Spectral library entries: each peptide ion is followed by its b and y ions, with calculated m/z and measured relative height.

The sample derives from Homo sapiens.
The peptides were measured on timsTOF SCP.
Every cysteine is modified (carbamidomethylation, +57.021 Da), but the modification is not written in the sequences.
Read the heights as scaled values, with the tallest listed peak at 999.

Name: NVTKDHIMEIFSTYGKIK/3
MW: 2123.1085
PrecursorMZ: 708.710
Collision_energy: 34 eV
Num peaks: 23
214.1186 287 b2+
315.1663 304 b3+
348.1772 488 b6++
404.7192 333 b7++
445.3133 402 y4+
470.2395 190 b8++
472.2660 212 y8++
534.7607 999 b9++
558.2882 471 b5+
591.3028 763 b10++
608.3766 310 y5+
664.8370 144 b11++
695.3471 121 b6+
708.3530 373 b12++
709.4243 218 y6+
796.4564 293 y7+
808.4312 276 b7+
841.4346 247 y14++
939.4717 333 b8+
943.5247 321 y8+
956.0059 276 y16++
1056.6088 109 y9+
1068.5143 52 b9+

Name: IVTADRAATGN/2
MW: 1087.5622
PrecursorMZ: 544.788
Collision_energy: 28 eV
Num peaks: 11
291.1299 221 y3+
589.3052 327 y6+
656.3726 447 b6+
704.3322 534 y7+
727.4097 258 b7+
775.3693 189 y8+
798.4468 46 b8+
876.4170 999 y9+
899.4945 134 b9+
956.5160 203 b10+
975.4854 410 y10+

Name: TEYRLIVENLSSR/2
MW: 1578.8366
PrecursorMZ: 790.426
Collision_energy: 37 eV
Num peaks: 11
349.1830 333 y3+
550.2620 474 b4+
576.3100 999 y5+
705.3526 346 y6+
776.4301 333 b6+
804.4210 435 y7+
917.5051 371 y8+
1004.5411 525 b8+
1030.5891 730 y9+
1118.5841 551 b9+
1318.7002 371 b11+

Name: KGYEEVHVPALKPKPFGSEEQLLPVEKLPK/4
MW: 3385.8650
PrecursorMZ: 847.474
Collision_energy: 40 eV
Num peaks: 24
244.1656 912 y2+
349.1870 799 b3+
357.2496 443 y3+
405.7578 417 y7++
422.2034 999 b7++
462.2999 539 y8++
471.7376 487 b8++
478.2296 495 b4+
555.7825 791 b10++
607.2722 782 b5+
612.3246 539 b11++
614.3872 243 y5+
676.3721 460 b12++
706.3406 530 b6+
713.4556 400 y6+
724.8984 313 b13++
755.4298 321 y13++
810.5084 426 y7+
843.3995 417 b7+
906.0011 469 y16++
923.5924 400 y8+
942.4680 599 b8+
1112.0758 356 b20++
1232.6472 426 b22++

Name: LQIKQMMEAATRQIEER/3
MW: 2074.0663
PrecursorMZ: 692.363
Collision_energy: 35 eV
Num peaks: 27
242.1499 351 b2+
304.1616 189 y2+
355.2340 432 b3+
433.2041 452 y3+
437.2379 338 b7++
466.2514 358 y7++
483.3289 338 b4+
501.7592 175 b8++
501.7700 682 y8++
537.2885 709 y9++
546.2882 277 y4+
572.7963 324 b10++
601.8098 526 y10++
611.3875 398 b5+
667.3301 331 y11++
674.3468 364 y5+
701.3707 459 b12++
732.8503 999 y12++
742.4280 223 b6+
796.8796 742 y13++
860.9271 661 y14++
873.4685 378 b7+
917.4691 851 y15++
931.4955 128 y7+
950.9846 250 b16++
1002.5327 405 y8+
1144.5853 317 b10+

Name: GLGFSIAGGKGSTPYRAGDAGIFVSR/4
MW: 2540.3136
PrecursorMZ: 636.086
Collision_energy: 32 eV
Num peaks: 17
228.1343 564 b3+
262.1510 601 y2+
375.2027 490 b4+
375.2189 426 y7++
473.2613 222 b11++
508.2878 999 y4+
574.8122 398 y11++
646.3559 481 b7+
656.3439 481 y12++
704.8702 592 y13++
749.4304 398 y7+
827.4208 768 y16++
919.9790 823 y18++
960.9818 749 b21++
984.0083 786 y20++
1040.5503 453 y21++
1084.0664 870 y22++

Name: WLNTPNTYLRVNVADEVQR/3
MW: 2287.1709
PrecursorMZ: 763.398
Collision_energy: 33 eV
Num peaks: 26
300.1707 826 b2+
303.1775 283 y2+
402.2459 315 y3+
414.2136 559 b3+
515.2612 976 b4+
515.2698 433 y9++
531.2885 519 y4+
593.3204 716 y10++
630.3302 881 b10++
646.3155 291 y5+
649.8624 401 y11++
717.3526 236 y6+
731.3940 724 y12++
781.9179 708 y13++
816.4210 472 y7+
838.9394 150 y14++
879.4521 559 b15++
887.4658 999 y15++
930.4639 464 y8+
937.9896 566 y16++
943.9734 464 b16++
995.0110 708 y17++
1029.5323 315 y9+
1051.5531 708 y18++
1057.5369 268 b18++
1185.6334 71 y10+

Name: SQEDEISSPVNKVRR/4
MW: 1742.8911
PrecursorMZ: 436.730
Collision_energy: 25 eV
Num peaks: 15
216.0979 586 b2+
331.2201 145 y2+
336.7168 613 y5++
345.1405 834 b3+
386.2510 613 y6++
430.2885 351 y3+
434.7774 751 y7++
460.1674 317 b4+
478.2934 517 y8++
521.8094 365 y9++
578.3514 455 y10++
589.2100 999 b5+
672.4264 200 y5+
771.4948 145 y6+
868.5475 76 y7+

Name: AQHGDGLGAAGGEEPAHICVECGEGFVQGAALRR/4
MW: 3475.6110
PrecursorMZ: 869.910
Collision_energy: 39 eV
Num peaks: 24
337.1619 505 b3+
394.1833 768 b4+
444.3041 431 y3+
509.2103 999 b5+
537.8120 610 y10++
566.2318 662 b6+
625.7734 431 b14++
630.8440 421 y12++
679.3158 95 b7+
710.8593 389 y13++
736.3373 610 b8+
771.4584 210 y7+
778.3478 799 b17++
807.3744 515 b9+
870.5268 105 y8+
878.4115 263 b10+
904.9302 505 y16++
935.4330 189 b11+
961.4722 599 y17++
1017.5952 389 y9+
1028.9607 200 b21++
1030.0017 631 y18++
1250.5397 189 b14+
1335.6292 95 y25++

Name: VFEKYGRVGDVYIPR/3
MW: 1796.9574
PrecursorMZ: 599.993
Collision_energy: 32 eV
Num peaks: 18
272.1717 999 y2+
376.1867 439 b3+
385.2558 364 y3+
490.2716 504 b8++
504.2816 430 b4+
537.8063 560 y9++
548.3191 392 y4+
566.3171 570 y10++
576.2958 551 b10++
625.8300 541 b11++
647.3875 476 y5+
647.8488 924 y11++
707.3617 691 b12++
711.8962 784 y12++
776.4175 672 y13++
819.4359 467 y7+
849.9517 607 y14++
918.5043 308 y8+